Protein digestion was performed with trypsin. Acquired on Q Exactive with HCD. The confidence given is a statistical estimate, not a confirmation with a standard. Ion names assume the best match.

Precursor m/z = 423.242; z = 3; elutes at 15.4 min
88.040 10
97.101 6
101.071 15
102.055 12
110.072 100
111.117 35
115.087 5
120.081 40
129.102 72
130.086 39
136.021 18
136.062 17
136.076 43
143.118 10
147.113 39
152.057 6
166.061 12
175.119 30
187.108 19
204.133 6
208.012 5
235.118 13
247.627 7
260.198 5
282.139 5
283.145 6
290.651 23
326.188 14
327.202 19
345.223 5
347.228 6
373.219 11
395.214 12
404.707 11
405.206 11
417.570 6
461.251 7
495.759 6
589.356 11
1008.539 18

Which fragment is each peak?
- H immonium, 110.072
- y1-H2O, 129.102
- y1-NH3, 130.086
- y1, 147.113
- b5++, 290.651
- Q immonium, 101.071
- b3, 395.214
- E immonium, 102.055
- b7++ isotope, 405.206
- y5, 589.356
- b7++, 404.707
- b8++, 461.251
- prec-NH3+++, 417.570
- b9-H2O++, 495.759
- y3, 347.228
- y2, 260.198
- b5-NH3++, 282.139

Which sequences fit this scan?
TRHQGVELSLK 99%

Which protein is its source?
TonB-dependent receptor (CCNA_00138, A0A0H3C625), residues 563 to 573.

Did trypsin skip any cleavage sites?
Missed after R2; count 1.

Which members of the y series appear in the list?
y1, y2, y3 and y5.

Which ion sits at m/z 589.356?
At m/z 589.356: y5, corresponding to the last 5 residues (ELSLK), charge 1+.